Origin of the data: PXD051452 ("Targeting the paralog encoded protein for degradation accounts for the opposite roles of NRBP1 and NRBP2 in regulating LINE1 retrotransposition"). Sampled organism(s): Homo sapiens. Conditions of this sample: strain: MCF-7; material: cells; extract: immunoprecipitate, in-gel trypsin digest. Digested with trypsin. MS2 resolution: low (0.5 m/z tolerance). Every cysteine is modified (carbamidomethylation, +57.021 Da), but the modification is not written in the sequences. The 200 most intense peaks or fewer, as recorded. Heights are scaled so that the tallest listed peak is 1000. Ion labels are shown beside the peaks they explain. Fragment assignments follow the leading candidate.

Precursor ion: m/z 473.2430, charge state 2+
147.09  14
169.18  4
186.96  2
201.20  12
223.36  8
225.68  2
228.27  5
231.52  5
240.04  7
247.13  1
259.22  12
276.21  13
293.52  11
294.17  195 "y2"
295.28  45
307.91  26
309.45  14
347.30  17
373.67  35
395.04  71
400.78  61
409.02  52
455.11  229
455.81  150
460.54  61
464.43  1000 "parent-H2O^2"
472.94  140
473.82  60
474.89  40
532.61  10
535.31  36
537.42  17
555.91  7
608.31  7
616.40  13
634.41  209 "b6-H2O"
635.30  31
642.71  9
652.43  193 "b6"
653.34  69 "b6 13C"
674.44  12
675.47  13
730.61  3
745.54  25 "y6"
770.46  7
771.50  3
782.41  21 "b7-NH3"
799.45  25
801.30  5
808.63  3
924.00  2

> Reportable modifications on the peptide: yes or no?
None to report.

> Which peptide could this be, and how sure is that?
EAAHKDFK [0.99]

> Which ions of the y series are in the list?
y2 and y6.

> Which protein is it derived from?
Fragile X messenger ribonucleoprotein 1 (FMR1, Q06787), residues 144 to 151.

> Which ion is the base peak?
m/z 464.43 is due to parent-H2O^2, that is, the whole peptide after loss of water.